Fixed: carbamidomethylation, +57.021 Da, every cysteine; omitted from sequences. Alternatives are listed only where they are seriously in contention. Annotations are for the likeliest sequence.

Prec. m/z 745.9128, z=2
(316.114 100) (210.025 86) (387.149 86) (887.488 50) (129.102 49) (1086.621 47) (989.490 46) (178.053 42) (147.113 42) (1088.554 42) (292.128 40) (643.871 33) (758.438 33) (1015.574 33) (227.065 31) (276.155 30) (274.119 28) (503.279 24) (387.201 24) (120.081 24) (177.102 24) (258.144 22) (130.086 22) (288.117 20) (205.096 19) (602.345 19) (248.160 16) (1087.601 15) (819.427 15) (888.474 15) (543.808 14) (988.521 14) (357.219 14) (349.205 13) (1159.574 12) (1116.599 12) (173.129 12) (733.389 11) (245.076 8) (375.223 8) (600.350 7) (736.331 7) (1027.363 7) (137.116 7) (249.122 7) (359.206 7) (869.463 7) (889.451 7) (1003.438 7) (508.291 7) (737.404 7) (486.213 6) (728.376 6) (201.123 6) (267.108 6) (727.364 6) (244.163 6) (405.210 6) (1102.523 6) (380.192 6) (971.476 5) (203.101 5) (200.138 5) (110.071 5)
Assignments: 147.11 -> y1 +K | 276.16 -> y2 +E | 375.22 -> y3 +V | 503.28 -> y5 +GA | 602.35 -> y6 +V | 758.44 -> y8 +GV | 887.49 -> y9 +E | 1015.57 -> y10 +K | 508.29 -> y10^2 | 1086.62 -> y11 +A | 543.81 -> y11^2 | 600.35 -> y12^2 +I | 643.87 -> y13^2 +S | 205.10 -> b2 +GF | 292.13 -> b3 +S | 405.21 -> b4 +I | 733.39 -> b7 +AKE | 1116.60 -> b12 | 129.10 -> y1-18 | 130.09 -> y1-17 | 258.14 -> y2-18 | 869.46 -> y9-18 | 274.12 -> b3-18 | 387.20 -> b4-18 | 177.10 -> a2 | 737.40 -> precursor-17^2 | 173.13 -> SI-28 internal | 200.14 -> AK internal | 201.12 -> SI internal | 120.08 -> immonium F
Peptide call: GFSIAKEGVVGAVEK [near certain, 99%]
Elemental formula: C67H111N17O21
Calculated mass: 1489.8140 Da
Mass error: -2.0 ppm
Intensity explained: 49%
Bond coverage: 11 of 14
Source protein: Gamma-synuclein (SNCG, O76070)
Residues: 7-21
Taxon: Homo sapiens
Neutral mass: 1489.811 Da
Order taken from the database: G1-F2, G8-V9, G11-A12

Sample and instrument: This sample is of Homo sapiens origin. Sample conditions: material: UPS1 protein standard spike-in; dose: 300 fmol UPS1; method: Q Exactive shotgun LC-MS/MS. The digesting enzyme was trypsin. The peptide ions were fragmented by HCD.